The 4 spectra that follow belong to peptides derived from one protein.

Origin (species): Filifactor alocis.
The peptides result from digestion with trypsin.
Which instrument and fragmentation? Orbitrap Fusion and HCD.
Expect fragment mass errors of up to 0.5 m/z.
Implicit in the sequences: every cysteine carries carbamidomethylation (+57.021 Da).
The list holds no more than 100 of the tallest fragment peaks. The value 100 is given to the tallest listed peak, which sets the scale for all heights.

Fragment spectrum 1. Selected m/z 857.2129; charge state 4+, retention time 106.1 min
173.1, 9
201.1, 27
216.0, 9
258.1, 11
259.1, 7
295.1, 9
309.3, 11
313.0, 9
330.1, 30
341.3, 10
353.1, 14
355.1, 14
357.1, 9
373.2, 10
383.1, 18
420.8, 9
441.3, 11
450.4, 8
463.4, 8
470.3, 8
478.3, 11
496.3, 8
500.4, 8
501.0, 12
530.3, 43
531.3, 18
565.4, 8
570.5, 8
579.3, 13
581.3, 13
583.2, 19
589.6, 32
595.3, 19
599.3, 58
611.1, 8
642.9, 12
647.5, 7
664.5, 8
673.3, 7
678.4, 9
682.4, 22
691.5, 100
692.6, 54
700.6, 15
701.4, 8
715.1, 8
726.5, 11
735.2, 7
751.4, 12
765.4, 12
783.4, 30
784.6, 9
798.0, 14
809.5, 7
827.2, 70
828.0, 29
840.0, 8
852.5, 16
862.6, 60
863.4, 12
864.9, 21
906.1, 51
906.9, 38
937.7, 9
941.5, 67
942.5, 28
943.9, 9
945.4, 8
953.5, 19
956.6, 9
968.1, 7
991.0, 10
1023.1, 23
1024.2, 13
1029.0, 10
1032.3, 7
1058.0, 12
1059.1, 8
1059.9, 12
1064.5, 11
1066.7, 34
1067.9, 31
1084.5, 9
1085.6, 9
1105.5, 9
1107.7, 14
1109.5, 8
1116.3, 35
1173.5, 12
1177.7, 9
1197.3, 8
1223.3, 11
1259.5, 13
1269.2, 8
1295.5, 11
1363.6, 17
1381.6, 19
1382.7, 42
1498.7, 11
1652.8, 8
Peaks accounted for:
mz,ion
530.3,y_5
726.5,y_7
783.4,y_8
953.5,y_10
1084.5,y_11
642.9,y_13(2+)
1652.8,y_17
827.2,y_17(2+)
862.6,y_18(2+)
906.1,y_19(2+)
941.5,y_20(2+)
1066.7,y_22(2+)
1116.3,y_23(2+)
1223.3,y_25(2+)
201.1,b_2
330.1,b_3
500.4,b_5
599.3,b_6
258.1,y_2-17
765.4,y_8-18
581.3,b_6-18
1064.5,b_11-18
1177.7,b_12-18
956.6,b_20-18(2+)
173.1,a_2
691.5,y_14(2+) or b_14(2+)
1023.1,y_21(2+) or b_21(2+)
1381.6,y_14 or b_14
531.3,y_5 isotope
Sequences that fit:
1. AEELGVTPLATIVSYASAGVDPSIMGIGPVPASKK - 0.99

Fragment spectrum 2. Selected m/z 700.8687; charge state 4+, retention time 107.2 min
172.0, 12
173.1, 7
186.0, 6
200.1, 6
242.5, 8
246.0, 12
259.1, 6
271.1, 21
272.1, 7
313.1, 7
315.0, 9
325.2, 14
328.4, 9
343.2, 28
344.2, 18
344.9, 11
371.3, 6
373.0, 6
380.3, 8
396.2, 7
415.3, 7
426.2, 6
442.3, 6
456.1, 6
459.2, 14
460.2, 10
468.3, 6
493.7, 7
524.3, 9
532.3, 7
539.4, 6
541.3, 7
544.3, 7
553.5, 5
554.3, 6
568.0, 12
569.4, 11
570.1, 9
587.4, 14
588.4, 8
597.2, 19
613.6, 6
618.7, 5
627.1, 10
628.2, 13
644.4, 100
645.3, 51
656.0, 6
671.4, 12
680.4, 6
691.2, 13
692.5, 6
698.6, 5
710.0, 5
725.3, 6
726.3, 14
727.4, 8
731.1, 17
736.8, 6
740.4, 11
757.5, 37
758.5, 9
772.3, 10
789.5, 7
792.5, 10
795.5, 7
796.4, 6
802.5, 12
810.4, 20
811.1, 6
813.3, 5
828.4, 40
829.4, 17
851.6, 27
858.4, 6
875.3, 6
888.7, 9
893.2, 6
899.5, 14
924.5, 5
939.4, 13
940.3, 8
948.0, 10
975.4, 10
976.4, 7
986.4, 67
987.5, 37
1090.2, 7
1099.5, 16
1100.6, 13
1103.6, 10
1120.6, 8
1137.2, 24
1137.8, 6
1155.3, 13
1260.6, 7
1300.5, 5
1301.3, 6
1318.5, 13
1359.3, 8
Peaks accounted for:
mz,ion
246.0,y_2
459.2,y_4
587.4,y_5
644.4,y_6
757.5,y_7
828.4,y_8
899.5,y_9
986.4,y_10
1099.5,y_11
343.2,b_4
810.4,b_8
939.4,b_9
1155.3,b_11
1318.5,b_12
851.6,b_16(2+)
442.3,y_4-17
740.4,y_7-17
325.2,b_4-18
680.4,b_7-17
1300.5,b_12-18
569.4,b_6 or y_5-18
645.3,y_6 isotope
758.5,y_7 isotope
829.4,y_8 isotope
940.3,b_9 isotope
987.5,y_10 isotope
1100.6,y_11 isotope
Sequences that fit:
1. AGITPEQIEESYIGNVLSAALGQNVAR - 0.99

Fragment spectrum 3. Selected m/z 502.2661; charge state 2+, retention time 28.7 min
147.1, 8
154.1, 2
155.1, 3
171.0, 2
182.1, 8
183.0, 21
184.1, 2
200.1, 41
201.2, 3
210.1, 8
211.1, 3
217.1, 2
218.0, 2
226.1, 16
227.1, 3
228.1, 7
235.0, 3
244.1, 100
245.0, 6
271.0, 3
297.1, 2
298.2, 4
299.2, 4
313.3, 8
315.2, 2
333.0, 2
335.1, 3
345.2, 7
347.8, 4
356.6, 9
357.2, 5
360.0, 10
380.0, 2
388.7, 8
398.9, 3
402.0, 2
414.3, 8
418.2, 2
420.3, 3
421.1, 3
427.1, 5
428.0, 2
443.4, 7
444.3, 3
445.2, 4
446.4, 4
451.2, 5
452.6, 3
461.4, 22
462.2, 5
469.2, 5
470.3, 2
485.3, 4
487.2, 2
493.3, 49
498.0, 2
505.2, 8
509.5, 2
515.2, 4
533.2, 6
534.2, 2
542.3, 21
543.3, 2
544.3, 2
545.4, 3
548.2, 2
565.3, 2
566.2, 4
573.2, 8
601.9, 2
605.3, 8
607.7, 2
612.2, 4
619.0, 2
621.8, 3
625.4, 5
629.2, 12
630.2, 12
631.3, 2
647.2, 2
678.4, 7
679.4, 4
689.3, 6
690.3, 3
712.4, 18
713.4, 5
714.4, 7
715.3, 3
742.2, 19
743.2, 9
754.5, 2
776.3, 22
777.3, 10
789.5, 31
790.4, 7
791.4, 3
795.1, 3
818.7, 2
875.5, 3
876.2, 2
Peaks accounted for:
mz,ion
147.1,y_1
244.1,y_2
357.2,y_3
414.3,y_4
485.3,y_5
542.3,y_6
689.3,y_7
776.3,y_8
875.5,y_9
228.1,b_2
315.2,b_3
647.2,b_7
226.1,y_2-18
210.1,b_2-18
297.1,b_3-18
298.2,b_3-17
445.2,b_4-17
573.2,b_6-17
629.2,b_7-18
630.2,b_7-17
742.2,b_8-18
200.1,a_2
493.3,precursor-18(2+)
543.3,y_6 isotope
631.3,b_7-17 isotope
690.3,y_7 isotope
743.2,b_8-18 isotope
777.3,y_8 isotope
Sequences that fit:
1. QVSM(+15.99)GAGIPK - 0.99

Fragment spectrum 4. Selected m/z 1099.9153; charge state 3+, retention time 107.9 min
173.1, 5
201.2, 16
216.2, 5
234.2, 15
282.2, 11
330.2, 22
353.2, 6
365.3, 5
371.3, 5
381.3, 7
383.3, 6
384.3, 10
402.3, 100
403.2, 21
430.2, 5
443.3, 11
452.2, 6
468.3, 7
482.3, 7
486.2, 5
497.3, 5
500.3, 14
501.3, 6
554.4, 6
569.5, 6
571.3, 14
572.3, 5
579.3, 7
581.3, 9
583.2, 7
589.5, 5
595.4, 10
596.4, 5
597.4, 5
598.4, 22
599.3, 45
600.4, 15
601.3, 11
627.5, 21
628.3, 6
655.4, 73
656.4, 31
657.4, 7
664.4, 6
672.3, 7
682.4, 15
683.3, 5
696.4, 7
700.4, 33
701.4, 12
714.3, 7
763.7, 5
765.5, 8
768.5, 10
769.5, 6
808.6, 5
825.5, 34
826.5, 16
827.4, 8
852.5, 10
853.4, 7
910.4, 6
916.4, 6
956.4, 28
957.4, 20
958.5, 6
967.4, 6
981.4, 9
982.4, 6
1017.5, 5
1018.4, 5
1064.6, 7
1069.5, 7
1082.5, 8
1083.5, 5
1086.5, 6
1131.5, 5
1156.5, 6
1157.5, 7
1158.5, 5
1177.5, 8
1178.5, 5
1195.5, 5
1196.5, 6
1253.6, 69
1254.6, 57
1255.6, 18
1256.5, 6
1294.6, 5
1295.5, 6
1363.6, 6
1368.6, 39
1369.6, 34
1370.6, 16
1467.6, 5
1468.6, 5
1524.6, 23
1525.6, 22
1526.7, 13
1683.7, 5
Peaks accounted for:
mz,ion
234.2,y_2
402.3,y_4
598.4,y_6
655.4,y_7
768.5,y_8
825.5,y_9
1253.6,y_13
627.5,y_13(2+)
1368.6,y_14
201.2,b_2
330.2,b_3
443.3,b_4
500.3,b_5
599.3,b_6
700.4,b_7
910.4,b_9
981.4,b_10
1082.5,b_11
216.2,y_2-18
384.3,y_4-18
482.3,b_5-18
581.3,b_6-18
682.4,b_7-18
1064.6,b_11-18
173.1,a_2
571.3,a_6
956.4,y_10 or b_20-18(2+)
403.2,y_4 isotope
600.4,b_6 isotope
656.4,y_7 isotope
683.3,b_7-18 isotope
701.4,b_7 isotope
826.5,y_9 isotope
982.4,b_10 isotope
1083.5,b_11 isotope
1254.6,y_13 isotope
1369.6,y_14 isotope
Sequences that fit:
1. AEELGVTPLATIVSYASAGVDPSIMGIGPVPASK - 0.99

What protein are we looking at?
Acetyl-CoA acetyltransferase (HMPREF0389_00745, D6GPX2).

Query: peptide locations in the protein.
AGITPEQIEESYIGNVLSAALGQNVAR (41-67), QVSMGAGIPK (68-77), AEELGVTPLATIVSYASAGVDPSIMGIGPVPASK (264-297), AEELGVTPLATIVSYASAGVDPSIMGIGPVPASKK (264-298).

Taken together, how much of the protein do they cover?
Residues covered: 72; residues in the protein: 391; coverage: 18%.